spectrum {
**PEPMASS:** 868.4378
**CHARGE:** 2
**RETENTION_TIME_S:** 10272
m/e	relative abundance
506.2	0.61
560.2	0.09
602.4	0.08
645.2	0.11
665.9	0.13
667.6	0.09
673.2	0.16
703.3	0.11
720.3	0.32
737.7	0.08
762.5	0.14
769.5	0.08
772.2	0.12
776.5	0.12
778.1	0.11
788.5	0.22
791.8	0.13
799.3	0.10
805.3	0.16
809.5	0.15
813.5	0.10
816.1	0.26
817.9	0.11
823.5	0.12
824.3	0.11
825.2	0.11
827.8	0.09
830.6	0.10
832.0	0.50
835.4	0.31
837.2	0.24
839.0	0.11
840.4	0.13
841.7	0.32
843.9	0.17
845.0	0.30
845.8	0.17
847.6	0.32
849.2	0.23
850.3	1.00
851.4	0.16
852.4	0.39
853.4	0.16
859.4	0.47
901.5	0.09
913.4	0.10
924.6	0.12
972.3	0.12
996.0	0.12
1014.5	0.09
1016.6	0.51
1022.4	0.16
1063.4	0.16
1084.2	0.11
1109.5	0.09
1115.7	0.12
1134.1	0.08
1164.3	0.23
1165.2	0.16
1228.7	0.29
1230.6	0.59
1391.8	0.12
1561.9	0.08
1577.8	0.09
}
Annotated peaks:
m/z 506.2: y4+
m/z 720.3: y6+
m/z 835.4: y7+
m/z 1063.4: y9+
m/z 1391.8: y12+
m/z 560.2: b3+
m/z 901.5: b6+
m/z 1016.6: b7+
m/z 1115.7: b8+
m/z 1230.6: b9+
m/z 1561.9: b12+
m/z 703.3: y6-NH3+
m/z 859.4: prec-H2O++
Best candidate: (+229.16)-DQSLVEDVDTMVR [99%]
Chemical formula: C69[13C]4H123N18[15N]O27S
Calculated monoisotopic mass: 1734.8661 Da
Precursor error: -2.9 ppm
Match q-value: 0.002
Neutral mass: 1734.861 Da

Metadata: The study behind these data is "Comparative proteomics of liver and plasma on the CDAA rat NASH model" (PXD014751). Sample source (organism): Rattus norvegicus. Sample details: strain: Han Wistar (RjHan:WI); time: 12 weeks on diet; diet: CDAA and CSAA animals mixed in one TMT plex. Enzyme: trypsin. Measured on Orbitrap Fusion Lumos (CID). Low-resolution MS/MS; allow 0.5 m/z on fragment masses.